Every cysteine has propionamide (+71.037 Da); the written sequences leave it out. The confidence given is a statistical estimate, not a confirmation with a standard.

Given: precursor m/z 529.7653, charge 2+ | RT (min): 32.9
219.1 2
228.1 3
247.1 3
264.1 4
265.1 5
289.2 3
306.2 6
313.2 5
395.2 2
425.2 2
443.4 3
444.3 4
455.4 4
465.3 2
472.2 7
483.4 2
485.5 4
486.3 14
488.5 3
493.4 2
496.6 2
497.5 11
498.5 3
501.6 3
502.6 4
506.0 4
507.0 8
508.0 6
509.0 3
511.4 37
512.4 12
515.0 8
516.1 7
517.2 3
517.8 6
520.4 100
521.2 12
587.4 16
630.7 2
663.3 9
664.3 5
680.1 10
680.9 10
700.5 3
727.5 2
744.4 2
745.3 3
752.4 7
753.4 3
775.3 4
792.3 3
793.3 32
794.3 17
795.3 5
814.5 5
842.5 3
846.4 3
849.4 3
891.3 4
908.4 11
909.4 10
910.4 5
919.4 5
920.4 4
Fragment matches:
* 289.2 = y2
* 587.4 = y5
* 700.5 = y6
* 814.5 = y7
* 472.2 = b4
* 752.4 = b7-H2O
* 520.4 = precursor-H2O^2
Assignment: DENIANINR
Confidence: firm, 99%
Modifications: none | Formula: C42H71N15O17 | Intensity explained: 28% | Protein match: DNA recombination protein Tn1549-like,CTn5-Orf24 (CD630_18650, Q187H6) | Protein positions: 216-224 | Neutral mass: 1057.516 Da | Residues whose order the peaks leave open: D1-E2, A5-I7, N8-R9

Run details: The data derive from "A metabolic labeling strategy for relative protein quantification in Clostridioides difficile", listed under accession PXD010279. The biological material was derived from Clostridioides difficile 630. The protease used was trypsin. Acquired on LTQ Orbitrap Velos with CID. Fragment tolerance: 0.5 m/z.